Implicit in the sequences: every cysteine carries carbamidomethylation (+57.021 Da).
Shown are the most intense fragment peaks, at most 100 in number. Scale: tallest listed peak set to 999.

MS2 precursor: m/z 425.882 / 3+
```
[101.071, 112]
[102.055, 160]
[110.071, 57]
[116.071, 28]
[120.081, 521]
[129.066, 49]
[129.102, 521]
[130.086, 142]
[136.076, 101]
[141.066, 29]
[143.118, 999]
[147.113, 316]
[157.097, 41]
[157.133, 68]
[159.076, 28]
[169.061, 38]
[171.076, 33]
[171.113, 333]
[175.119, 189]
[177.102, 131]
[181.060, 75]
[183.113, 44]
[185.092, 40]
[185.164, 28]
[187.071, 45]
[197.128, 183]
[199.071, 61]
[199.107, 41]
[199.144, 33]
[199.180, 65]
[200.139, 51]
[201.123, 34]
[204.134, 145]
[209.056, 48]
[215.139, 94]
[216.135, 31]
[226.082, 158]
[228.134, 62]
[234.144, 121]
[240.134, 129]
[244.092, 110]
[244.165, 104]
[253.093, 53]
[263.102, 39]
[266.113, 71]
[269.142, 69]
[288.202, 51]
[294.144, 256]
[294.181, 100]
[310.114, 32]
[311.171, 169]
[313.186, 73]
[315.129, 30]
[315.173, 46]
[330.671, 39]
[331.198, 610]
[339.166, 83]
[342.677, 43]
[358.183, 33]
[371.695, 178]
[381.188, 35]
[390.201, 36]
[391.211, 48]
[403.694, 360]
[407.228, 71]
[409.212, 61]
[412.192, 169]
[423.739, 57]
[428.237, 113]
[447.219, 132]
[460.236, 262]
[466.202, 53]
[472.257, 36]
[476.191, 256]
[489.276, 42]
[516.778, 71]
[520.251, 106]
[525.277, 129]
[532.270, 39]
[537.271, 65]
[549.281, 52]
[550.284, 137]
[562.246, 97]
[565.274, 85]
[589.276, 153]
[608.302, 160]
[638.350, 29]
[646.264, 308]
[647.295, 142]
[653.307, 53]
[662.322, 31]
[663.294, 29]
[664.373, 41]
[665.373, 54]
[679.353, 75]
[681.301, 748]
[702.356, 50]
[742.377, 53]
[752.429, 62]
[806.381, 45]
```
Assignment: ENILGM[Oxidation]RDPSK
Certainty: strong, 95%
PTMs: oxidation on M6; Chemical formula: C52H90N16O19S; Calculated mass: 1274.6289 Da; Intensity explained: 31%; Backbone bonds with an ion: 6 of 10; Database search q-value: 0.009; Observed mass: 1274.624 Da; Order not fixed by the main ion series: E1-N2, G5-D8
What each peak is: a1+ = 102.055; y1-H2O+ = 129.102; y1-NH3+ = 130.086; y1+ = 147.113; y3-H2O++ = 157.097; y2-H2O+ = 216.135; b2-H2O+ = 226.082; y2+ = 234.144; b2+ = 244.092; y3-H2O+ = 313.186; y3+ = 331.198; b3-H2O+ = 339.166; y7-CH4SO++ = 371.695; y7++ = 403.694; y8-CH4SO++ = 428.237; y8++ = 460.236; int. GM[Oxidation]RD = 476.191; y9++ = 516.778; b10++ = 565.274; y7+ = 806.381

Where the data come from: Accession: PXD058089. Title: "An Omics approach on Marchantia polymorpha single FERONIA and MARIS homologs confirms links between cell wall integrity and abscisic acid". The sample was taken from Marchantia polymorpha. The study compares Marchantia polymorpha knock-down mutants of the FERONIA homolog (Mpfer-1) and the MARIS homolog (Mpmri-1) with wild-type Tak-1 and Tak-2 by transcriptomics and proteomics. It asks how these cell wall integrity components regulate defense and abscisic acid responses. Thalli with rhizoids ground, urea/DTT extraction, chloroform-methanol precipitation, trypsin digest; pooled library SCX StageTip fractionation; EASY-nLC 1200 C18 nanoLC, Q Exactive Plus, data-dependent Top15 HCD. Conditions of this sample: run type: fraction series; material: thallus with rhizoids; pooled conditions: Tak-1, Tak-2, Mpfer-1, Mpmri-1; extract: strong cation exchange fractionation; fraction: SCX fraction 7. The digestion used trypsin. Spectra from Q Exactive Plus, fragmentation method HCD.